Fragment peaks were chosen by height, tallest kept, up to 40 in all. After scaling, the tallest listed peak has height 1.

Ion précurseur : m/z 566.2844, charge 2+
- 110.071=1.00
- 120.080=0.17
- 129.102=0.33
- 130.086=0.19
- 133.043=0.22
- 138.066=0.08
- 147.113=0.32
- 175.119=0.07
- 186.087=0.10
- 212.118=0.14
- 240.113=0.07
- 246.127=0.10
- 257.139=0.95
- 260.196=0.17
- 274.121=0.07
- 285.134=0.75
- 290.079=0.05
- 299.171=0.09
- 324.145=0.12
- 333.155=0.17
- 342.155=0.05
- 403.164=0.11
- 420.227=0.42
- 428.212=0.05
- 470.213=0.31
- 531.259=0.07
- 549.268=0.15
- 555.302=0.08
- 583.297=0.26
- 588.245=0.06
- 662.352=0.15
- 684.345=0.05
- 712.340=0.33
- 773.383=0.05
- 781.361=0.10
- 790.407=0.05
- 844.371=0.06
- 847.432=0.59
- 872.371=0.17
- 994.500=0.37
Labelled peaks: 147.11 = y1 +K | 260.20 = y2 +L | 420.23 = y3 +C[Carbamidomethyl] | 549.27 = y4 +E | 662.35 = y5 +L | 790.41 = y6 +Q | 847.43 = y7 +G | 994.50 = y8 +F | 285.13 = b2 +HF | 342.16 = b3 +G | 470.21 = b4 +Q | 583.30 = b5 +L | 712.34 = b6 +E | 872.37 = b7 +C[Carbamidomethyl] | 129.10 = y1-H2O | 130.09 = y1-NH3 | 531.26 = y4-H2O | 773.38 = y6-NH3 | 324.15 = b3-H2O | 257.14 = a2 | 555.30 = a5 | 684.35 = a6 | 844.37 = a7 | 186.09 = int. GQ | 246.13 = int. C[Carbamidomethyl]L-CO | 274.12 = int. C[Carbamidomethyl]L | 290.08 = int. EC[Carbamidomethyl] | 299.17 = int. GQL | 333.16 = int. FGQ | 403.16 = int. LEC[Carbamidomethyl] | 428.21 = int. GQLE | 110.07 = imm H | 120.08 = imm F | 133.04 = imm C(cam)
Assignment: HFGQLEC[Carbamidomethyl]LK
Conf.: almost certain, 99%
Alternatives: n/a
Calculated mass: 1130.5543 Da
Error: -0.0 ppm
Share of listed intensity explained: 94%
Bonds covered: 8 of 8
Protein match: AP-1 complex subunit gamma-1 (AP1G1, O43747)
Protein positions: 64-72
Observed mass: 1130.554 Da

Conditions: Source species: Homo sapiens. Sample details: clinical group: histologically normal; time: adult; material: B cells; extract: basic reversed-phase peptide fractionation; method: basic reversed-phase fractionation, LTQ Orbitrap Elite; fraction: 11. Which fragmentation method? HCD.